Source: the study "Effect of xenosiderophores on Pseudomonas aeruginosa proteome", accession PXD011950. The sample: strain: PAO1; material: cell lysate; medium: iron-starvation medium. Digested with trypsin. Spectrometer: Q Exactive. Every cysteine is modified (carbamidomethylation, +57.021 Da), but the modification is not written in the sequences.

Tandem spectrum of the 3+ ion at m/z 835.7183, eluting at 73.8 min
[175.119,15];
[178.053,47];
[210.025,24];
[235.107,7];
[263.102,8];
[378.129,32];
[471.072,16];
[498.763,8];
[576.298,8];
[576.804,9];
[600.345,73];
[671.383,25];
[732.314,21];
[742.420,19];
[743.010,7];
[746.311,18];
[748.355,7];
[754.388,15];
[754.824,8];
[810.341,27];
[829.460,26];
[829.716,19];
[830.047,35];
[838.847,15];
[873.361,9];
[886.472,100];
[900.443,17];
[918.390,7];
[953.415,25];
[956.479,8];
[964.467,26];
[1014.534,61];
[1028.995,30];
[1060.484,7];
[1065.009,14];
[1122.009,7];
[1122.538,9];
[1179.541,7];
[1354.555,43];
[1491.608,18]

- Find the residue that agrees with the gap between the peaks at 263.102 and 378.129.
  The gap is 115.027, which matches aspartate (D), residue mass 115.027.

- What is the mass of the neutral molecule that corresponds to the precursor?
  Neutral mass: 2504.133 Da; formula: (m/z − 1.00728) × 3.

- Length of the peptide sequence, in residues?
  22 residues in total.

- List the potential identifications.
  {"FDDAEQEYREAHQGSAAPVTQR": "confident"}

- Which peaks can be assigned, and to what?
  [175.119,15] [y(1)];
[178.053,47] [?];
[210.025,24] [?];
[235.107,7] [a(2)];
[263.102,8] [b(2)];
[378.129,32] [b(3)];
[471.072,16] [?];
[498.763,8] [y(10)-H2O++];
[576.298,8] [y(11)++];
[576.804,9] [y(11)++ 13C];
[600.345,73] [y(5)];
[671.383,25] [y(6)];
[732.314,21] [?];
[742.420,19] [y(7)];
[743.010,7] [?];
[746.311,18] [b(12)++];
[748.355,7] [y(20)+++];
[754.388,15] [y(14)++];
[754.824,8] [?];
[810.341,27] [b(13)++];
[829.460,26] [y(8)];
[829.716,19] [precursor-H2O+++];
[830.047,35] [precursor-NH3+++];
[838.847,15] [b(14)++];
[873.361,9] [b(15)-H2O++];
[886.472,100] [y(9)];
[900.443,17] [y(16)++];
[918.390,7] [?];
[953.415,25] [?];
[956.479,8] [?];
[964.467,26] [y(17)++];
[1014.534,61] [y(10)];
[1028.995,30] [y(18)++];
[1060.484,7] [?];
[1065.009,14] [?];
[1122.009,7] [?];
[1122.538,9] [?];
[1179.541,7] [y(21)++];
[1354.555,43] [b(11)];
[1491.608,18] [b(12)]